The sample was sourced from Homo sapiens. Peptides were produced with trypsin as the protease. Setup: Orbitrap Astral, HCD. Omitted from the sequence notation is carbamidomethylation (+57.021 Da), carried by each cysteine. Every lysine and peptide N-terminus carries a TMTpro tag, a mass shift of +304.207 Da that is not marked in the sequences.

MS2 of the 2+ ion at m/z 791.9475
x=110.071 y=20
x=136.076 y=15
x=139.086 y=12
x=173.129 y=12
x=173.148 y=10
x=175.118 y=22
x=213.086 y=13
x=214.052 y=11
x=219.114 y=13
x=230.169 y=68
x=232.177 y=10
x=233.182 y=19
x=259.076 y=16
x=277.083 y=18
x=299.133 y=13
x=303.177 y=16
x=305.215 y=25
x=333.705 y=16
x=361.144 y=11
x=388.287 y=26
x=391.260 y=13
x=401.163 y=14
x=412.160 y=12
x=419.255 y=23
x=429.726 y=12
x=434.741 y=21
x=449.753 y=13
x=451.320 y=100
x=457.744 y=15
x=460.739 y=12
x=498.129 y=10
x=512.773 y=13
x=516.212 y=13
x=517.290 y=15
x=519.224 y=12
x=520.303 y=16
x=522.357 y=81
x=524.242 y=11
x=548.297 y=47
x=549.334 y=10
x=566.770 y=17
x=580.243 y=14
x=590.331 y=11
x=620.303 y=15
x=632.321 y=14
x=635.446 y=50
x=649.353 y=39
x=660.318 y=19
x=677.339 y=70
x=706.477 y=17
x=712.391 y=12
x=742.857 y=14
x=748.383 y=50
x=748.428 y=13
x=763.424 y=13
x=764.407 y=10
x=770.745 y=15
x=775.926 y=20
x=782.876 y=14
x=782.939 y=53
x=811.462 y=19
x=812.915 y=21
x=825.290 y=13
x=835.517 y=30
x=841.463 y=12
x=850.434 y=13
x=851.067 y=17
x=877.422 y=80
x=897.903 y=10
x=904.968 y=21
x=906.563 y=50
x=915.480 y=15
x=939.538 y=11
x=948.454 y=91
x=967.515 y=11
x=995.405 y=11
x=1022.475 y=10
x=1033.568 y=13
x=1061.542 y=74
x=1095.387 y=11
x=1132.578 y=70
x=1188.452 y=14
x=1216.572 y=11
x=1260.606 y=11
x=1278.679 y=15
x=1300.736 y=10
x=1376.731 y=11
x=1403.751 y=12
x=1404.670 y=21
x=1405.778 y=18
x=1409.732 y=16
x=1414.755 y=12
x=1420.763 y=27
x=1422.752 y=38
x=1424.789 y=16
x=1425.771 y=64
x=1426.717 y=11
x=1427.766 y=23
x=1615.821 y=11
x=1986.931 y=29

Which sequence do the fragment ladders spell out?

The 2+ precursor ion, m/z 791.9475, has neutral mass 1581.880 Da.

Start at 19.018 (water plus a proton) and follow the y series from the C-terminus:
y1 451.320: +432.302 = K(+304.21)
y2 522.357: +71.037 = A
y3 635.446: +113.089 = L/I
y4 706.477: +71.031 = A
y5 835.517: +129.040 = E
y6 906.563: +71.046 = A
From the last y ion to the whole peptide (MH+): 676.32 = a stretch of undetermined residues

b series, read from the N-terminus, beginning at a proton (1.007):
b1 419.255: +418.248 = N with the terminal +304.21
b2 548.297: +129.042 = E
b3 677.339: +129.042 = E
b4 748.383: +71.044 = A
b5 877.422: +129.039 = E
b6 948.454: +71.032 = A
b7 1061.542: +113.088 = L/I
b8 1132.578: +71.036 = A
Spacing between the final b ion and MH+ minus water: 432.30 = K(+304.21)

Result: NEEAEALAK, 1581.886 Da (calculated). These steps cannot tell L from I.

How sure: 99%
Matched peaks:
* 451.320 = y1
* 522.357 = y2
* 635.446 = y3
* 706.477 = y4
* 835.517 = y5
* 906.563 = y6
* 419.255 = b1
* 548.297 = b2
* 677.339 = b3
* 748.383 = b4
* 877.422 = b5
* 948.454 = b6
* 1061.542 = b7
* 1132.578 = b8
* 660.318 = b3-17
* 391.260 = a1
* 520.303 = a2
* 649.353 = a3
* 782.939 = precursor-18^2+
* 401.163 = internal EAEA
* 305.215 = cleaved tag